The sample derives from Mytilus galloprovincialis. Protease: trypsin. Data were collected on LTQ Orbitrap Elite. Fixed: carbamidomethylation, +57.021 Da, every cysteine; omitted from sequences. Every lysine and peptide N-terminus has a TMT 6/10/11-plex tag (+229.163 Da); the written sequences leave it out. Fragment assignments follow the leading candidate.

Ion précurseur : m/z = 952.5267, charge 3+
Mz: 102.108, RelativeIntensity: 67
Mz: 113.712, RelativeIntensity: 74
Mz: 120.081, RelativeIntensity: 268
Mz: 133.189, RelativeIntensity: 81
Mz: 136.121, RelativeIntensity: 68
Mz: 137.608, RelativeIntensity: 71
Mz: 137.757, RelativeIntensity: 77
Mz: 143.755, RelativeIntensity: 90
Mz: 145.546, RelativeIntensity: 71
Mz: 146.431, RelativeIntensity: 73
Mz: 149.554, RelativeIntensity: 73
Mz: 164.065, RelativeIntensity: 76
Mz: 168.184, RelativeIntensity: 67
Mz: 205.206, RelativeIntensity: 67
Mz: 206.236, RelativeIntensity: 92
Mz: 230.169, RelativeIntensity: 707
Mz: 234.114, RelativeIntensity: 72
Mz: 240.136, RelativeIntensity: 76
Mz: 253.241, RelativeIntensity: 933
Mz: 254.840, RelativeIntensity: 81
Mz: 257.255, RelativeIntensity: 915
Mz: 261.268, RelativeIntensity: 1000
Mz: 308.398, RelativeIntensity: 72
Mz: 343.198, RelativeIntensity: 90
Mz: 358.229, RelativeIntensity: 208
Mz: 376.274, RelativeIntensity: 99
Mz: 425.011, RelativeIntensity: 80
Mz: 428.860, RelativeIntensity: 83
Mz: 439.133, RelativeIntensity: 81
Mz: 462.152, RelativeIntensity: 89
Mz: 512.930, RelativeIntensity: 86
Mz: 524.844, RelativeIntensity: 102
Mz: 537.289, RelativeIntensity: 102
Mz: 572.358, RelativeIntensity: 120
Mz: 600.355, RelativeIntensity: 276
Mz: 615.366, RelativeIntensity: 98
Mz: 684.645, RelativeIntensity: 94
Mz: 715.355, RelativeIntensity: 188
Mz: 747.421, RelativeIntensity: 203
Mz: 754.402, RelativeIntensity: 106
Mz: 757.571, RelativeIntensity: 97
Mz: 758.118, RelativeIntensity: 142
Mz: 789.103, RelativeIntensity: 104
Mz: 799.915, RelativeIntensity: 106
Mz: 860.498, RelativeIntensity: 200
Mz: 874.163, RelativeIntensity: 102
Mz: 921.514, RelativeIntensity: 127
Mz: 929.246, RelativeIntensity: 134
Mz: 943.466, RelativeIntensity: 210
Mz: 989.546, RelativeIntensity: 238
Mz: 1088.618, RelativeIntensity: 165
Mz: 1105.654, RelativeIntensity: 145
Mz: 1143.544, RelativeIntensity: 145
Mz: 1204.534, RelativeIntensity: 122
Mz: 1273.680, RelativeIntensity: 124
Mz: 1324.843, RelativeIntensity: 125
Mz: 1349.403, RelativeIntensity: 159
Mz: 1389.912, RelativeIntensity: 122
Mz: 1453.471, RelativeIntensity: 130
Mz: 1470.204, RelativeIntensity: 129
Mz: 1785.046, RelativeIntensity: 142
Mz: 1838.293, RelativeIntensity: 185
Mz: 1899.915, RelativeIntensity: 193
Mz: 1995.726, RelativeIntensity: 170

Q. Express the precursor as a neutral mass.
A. Applying (m/z − 1.00728) × 3 yields 2854.558 Da.

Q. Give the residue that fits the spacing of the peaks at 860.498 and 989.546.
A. Gap 129.048: glutamate (E), residue mass 129.043.

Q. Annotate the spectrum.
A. 120.081 [imm. F] | 230.169 [intact tag] | 358.229 [b1] | 376.274 [y1] | 572.358 [a3] | 600.355 [b3] | 615.366 [y3-18] | 747.421 [b4] | 860.498 [b5] | 989.546 [b6] | 1088.618 [b7] | 1105.654 [y5]

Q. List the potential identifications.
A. QLEFLEVQEEYIKDEQK (confidence 99%)

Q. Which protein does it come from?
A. 26S proteasome regulatory subunit 6B (MGAL_10B004106, A0A8B6BZU0), residues 49 to 65.

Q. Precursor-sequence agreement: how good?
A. Theoretical m/z = 952.5264, thus error = +0.3 ppm.